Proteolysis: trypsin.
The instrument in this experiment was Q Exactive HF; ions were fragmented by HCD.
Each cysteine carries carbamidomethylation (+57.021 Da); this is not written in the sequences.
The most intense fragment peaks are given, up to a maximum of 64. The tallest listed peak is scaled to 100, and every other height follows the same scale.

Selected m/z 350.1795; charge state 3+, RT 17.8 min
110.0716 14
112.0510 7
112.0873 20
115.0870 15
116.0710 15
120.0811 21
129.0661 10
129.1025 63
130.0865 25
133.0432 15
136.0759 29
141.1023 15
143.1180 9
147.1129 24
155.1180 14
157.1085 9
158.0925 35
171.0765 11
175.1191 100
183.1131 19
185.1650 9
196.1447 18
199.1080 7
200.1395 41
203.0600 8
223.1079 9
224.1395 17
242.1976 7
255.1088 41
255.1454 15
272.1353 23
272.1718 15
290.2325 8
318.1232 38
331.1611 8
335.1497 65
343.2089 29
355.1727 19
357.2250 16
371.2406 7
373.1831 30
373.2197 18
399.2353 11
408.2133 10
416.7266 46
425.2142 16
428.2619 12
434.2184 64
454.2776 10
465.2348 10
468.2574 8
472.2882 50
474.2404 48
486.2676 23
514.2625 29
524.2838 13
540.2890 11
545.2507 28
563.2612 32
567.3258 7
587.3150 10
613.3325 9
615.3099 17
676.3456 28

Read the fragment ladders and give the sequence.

At charge 3+, a precursor m/z of 350.1795 gives a neutral mass of 1047.517 Da.

The y ladder begins at 19.018 (water plus a proton) and is read from the C-terminus:
y1 175.1191: +156.1013 = R
y2 335.1497: +160.0306 = C(+57.02)
y3 434.2184: +99.0687 = V
y4 563.2612: +129.0428 = E
y5 676.3456: +113.0844 = L/I
From the last y ion up to MH+: 372.18 = possibly W + W

In the b series, reading runs from the N-terminus and begins at a proton (1.007):
b 373.1831: +372.1758 = possibly W + W
b 486.2676: +113.0845 = L/I
b 615.3099: +129.0423 = E
Spacing between the final b ion and MH+ minus water: 415.20 = an open gap

From these steps alone: <372.1758>LEVCR. Read L as L or I.

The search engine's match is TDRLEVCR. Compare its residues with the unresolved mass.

TDR weighs 372.176, for the gap of 372.1758.
Peptide mass: 1047.513 Da (calculated).

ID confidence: secure, 99%
Interpreted peaks:
175.1191: y1+
335.1497: y2+
434.2184: y3+
563.2612: y4+
676.3456: y5+
416.7266: y6++
474.2404: y7++
373.1831: b3+
486.2676: b4+
615.3099: b5+
157.1085: y1-H2O+
158.0925: y1-NH3+
318.1232: y2-NH3+
545.2507: y4-H2O+
408.2133: y6-NH3++
465.2348: y7-H2O++
355.1727: b3-H2O+
468.2574: b4-H2O+
587.3150: a5+
272.1353: int(DR)
399.2353: int(RLE)
514.2625: int(DRLE)
112.0873: R-NH3 immonium
133.0432: C(cam) immonium